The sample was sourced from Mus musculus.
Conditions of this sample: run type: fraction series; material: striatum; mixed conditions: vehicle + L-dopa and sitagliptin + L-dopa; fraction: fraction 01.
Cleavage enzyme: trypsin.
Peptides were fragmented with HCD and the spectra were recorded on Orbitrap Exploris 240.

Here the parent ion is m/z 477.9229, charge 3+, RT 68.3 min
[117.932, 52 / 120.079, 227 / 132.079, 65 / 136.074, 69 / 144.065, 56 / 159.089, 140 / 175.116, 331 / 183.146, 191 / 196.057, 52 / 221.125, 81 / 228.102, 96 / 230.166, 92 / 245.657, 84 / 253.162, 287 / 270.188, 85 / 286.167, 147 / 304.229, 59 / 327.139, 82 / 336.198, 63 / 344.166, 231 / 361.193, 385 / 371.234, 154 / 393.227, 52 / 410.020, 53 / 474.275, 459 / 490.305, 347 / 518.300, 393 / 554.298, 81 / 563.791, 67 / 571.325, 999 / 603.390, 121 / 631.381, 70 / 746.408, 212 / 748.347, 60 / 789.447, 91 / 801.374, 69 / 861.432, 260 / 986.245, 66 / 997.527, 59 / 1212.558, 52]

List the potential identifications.
IRTFLDDPIWR (confidence 99%)

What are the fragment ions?
m/z 120.079: imm(F)
m/z 159.089: imm(W)
m/z 175.116: y1
m/z 253.162: b2-NH3
m/z 270.188: b2
m/z 286.167: y4 2+
m/z 344.166: y2-NH3
m/z 361.193: y2
m/z 371.234: b3
m/z 474.275: y3
m/z 490.305: a4
m/z 518.300: b4
m/z 554.298: y4-NH3
m/z 571.325: y4
m/z 603.390: a5
m/z 631.381: b5
m/z 746.408: b6
m/z 801.374: y6
m/z 861.432: b7

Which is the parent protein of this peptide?
Cytoplasmic FMR1-interacting protein 1 (Cyfip1, Q7TMB8), residues 1100 to 1110.

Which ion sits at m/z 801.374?
At m/z 801.374: y6, corresponding to the last 6 residues (DDPIWR), charge 1+.